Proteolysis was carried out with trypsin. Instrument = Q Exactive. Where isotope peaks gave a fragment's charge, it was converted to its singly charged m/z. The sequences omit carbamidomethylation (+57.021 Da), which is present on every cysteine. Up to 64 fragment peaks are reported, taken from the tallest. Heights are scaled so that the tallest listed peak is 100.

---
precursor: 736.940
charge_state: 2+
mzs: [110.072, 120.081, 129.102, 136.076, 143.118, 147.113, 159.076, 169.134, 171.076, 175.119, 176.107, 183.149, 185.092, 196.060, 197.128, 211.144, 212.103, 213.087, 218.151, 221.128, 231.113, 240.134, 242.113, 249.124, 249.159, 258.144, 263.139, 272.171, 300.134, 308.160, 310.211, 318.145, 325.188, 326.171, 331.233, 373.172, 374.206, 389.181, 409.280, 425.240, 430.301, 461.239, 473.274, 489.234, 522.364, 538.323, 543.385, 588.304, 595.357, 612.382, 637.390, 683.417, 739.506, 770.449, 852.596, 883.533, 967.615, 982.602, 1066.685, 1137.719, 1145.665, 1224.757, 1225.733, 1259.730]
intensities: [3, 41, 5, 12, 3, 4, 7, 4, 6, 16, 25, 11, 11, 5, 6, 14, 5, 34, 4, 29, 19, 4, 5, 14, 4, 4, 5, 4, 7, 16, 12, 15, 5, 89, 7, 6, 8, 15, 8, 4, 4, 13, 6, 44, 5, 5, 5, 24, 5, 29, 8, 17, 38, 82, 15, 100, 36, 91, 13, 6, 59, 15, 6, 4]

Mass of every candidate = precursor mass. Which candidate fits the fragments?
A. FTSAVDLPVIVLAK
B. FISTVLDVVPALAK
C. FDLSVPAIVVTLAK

Pick A, FTSAVDLPVIVLAK. Matched b and y ions per candidate: 12 for A, 3 for B and 3 for C.

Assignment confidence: very strong, 99%
Fragment matches: y1 147.11; y2 218.15; y3 331.23; y4 430.30; y5 543.39; y7 739.51; y8 852.60; y9 967.62; y10 1066.69; y11 1137.72; y12 1224.76; b2 249.12; y1-18 129.10; b2-18 231.11; b3-18 318.15; b4-18 389.18; a2 221.13; a3 308.16; SAV-18 internal 240.13; SAV internal 258.14; LPV internal 310.21; DLP internal 326.17; SAVD internal 373.17; PVIV internal 409.28; VDLP internal 425.24; PVIVL internal 522.36; imm F 120.08